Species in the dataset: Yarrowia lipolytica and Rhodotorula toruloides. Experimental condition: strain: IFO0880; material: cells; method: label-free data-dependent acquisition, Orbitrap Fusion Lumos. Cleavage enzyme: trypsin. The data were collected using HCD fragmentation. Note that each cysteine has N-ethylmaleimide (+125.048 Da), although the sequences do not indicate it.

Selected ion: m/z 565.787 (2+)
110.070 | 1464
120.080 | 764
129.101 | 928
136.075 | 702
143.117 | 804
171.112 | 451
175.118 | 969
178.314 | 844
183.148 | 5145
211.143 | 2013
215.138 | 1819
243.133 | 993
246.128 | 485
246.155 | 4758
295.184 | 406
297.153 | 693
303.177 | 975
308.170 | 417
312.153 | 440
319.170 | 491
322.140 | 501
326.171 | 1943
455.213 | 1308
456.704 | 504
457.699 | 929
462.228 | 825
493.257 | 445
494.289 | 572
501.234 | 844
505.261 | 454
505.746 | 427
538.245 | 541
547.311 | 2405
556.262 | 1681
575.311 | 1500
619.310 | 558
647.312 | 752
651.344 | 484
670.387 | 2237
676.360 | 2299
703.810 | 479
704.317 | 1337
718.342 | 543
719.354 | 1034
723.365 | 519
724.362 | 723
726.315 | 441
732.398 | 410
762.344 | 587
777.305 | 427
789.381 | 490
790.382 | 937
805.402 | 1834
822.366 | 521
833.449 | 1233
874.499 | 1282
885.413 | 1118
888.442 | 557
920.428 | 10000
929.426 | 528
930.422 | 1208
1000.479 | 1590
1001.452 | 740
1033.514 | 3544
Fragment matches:
175.118 y1
246.155 y2
462.228 y4
575.311 y5
676.360 y6
805.402 y7
920.428 y8
1033.514 y9
211.143 b2
326.171 b3
455.213 b4
556.262 b5
885.413 b8
538.245 b5-H2O
183.148 a2
215.138 internal TI
Shortlist: {"PLDETITDAR": "99%"}
Formula: C47H79N13O19; Monoisotopic mass: 1129.5615 Da; Intensity explained: 52%; Precursor neutral mass: 1129.559 Da; Order taken from the database: T7-D8